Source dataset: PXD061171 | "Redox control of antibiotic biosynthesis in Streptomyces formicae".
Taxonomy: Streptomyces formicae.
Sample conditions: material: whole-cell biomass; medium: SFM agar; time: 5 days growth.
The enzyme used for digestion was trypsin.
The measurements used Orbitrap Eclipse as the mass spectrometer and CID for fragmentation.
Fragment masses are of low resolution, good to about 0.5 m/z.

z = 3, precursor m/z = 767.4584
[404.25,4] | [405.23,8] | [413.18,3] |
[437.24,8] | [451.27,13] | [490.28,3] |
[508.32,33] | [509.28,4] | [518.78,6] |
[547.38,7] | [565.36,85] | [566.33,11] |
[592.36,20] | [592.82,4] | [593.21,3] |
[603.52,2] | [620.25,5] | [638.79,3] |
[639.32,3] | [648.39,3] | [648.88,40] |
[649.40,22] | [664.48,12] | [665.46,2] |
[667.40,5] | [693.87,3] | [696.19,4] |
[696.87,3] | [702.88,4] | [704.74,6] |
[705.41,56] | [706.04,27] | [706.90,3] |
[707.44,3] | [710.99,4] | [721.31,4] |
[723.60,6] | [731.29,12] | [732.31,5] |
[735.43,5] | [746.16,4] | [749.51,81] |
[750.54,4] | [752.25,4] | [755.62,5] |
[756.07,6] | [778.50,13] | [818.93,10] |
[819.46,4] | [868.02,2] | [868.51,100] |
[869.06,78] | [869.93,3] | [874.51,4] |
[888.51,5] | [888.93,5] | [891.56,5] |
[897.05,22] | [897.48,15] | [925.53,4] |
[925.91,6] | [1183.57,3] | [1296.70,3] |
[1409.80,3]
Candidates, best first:
1. (tmtpro)-VTTAMDLFLLLNVGGK(tmtpro) (0.99)
PTMs: a TMTpro tag on the N-terminus and a TMTpro tag on K16 | Chemical formula: C93[13C]14H180N20[15N]4O28S | Error: +2.7 ppm | Intensity explained: 54% | Backbone bonds with an ion: 9 of 15 | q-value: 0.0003 | From protein: O-methyltransferase (KY5_6672c, A0A291QIR9) | Position in protein: 291-306 | Taxon: Streptomyces formicae
Peaks accounted for: 868.51 -> b13^2 | 565.36 -> y3 | 705.41 -> b10^2 | 648.88 -> b9^2 | 508.32 -> y2 | 897.05 -> b14^2 | 592.36 -> b8^2 | 451.27 -> y1 | 778.50 -> y5 | 664.48 -> y4 | 566.33 -> y3 iso1 | 818.93 -> b12^2 | 547.38 -> y3-H2O | 891.56 -> y6 | 874.51 -> y6-NH3 | 509.28 -> y2 iso1 | 404.25 -> b1 | 925.53 -> b15^2 | 1183.57 -> b8 | 1296.70 -> b9 | 1409.80 -> b10 | 490.28 -> y2-H2O | 665.46 -> y4 iso1